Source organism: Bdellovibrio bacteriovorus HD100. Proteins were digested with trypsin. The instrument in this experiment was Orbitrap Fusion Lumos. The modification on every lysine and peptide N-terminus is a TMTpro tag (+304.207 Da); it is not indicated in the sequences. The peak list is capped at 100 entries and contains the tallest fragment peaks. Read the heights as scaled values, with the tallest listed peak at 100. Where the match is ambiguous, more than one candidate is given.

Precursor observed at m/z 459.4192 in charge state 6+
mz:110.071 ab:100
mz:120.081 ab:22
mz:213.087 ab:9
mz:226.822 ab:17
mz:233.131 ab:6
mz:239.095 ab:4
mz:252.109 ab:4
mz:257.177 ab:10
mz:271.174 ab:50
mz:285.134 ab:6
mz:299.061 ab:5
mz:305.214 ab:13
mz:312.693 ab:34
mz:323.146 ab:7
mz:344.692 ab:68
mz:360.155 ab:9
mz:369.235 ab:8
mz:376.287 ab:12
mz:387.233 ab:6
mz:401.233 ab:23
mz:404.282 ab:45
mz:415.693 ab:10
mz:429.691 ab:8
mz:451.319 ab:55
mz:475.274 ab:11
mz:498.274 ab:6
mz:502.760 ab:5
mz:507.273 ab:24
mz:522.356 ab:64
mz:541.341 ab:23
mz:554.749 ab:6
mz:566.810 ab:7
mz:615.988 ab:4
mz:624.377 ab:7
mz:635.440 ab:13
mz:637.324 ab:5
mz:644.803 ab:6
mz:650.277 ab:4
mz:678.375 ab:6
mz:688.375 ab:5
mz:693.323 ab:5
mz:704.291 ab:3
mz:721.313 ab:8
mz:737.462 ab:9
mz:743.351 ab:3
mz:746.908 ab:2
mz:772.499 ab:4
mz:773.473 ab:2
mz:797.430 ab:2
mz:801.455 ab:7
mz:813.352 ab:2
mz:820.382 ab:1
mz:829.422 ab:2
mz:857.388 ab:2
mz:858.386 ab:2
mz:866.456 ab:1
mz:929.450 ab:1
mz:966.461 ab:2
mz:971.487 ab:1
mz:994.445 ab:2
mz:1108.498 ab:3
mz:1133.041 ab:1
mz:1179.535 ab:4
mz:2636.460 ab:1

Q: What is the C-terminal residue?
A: It is lysine (K).

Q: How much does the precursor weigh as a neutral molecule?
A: Neutral mass = 6 × (m/z − 1.00728) = 2750.472 Da.

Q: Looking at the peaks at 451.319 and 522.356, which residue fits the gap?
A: Observed 71.037, residue mass 71.037, matched to alanine (A).

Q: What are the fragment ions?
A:
- 451.319: y1
- 522.356: y2
- 635.440: y3
- 772.499: y4
- 678.375: y9++
- 746.908: y10++
- 498.274: y10+++
- 404.282: b1
- 541.341: b2
- 271.174: b2++
- 688.375: b3
- 344.692: b3++
- 801.455: b4
- 401.233: b4++
- 507.273: b6++
- 829.422: b11++
- 624.377: b3-CH4SO
- 737.462: b4-CH4SO
- 376.287: a1
- 213.087: internal PD
- 252.109: internal NH
- 285.134: internal HF
- 323.146: internal HNA
- 360.155: internal PDF
- 743.351: internal PDFVHF
- 110.071: imm. H
- 120.081: imm. F
- 305.214: cleaved tag

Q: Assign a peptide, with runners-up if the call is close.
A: VHM[Oxidation]LPDFVHFNHNAHIAK, very strong

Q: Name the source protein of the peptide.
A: Cytochrome c3 (Bd1607, Q6MMM0), residues 116 to 133.

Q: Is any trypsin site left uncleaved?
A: None.

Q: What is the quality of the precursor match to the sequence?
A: The theoretical m/z is 459.4193, which gives an error of -0.3 ppm.

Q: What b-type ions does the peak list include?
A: b1, b2, b3, b4, b6 and b11.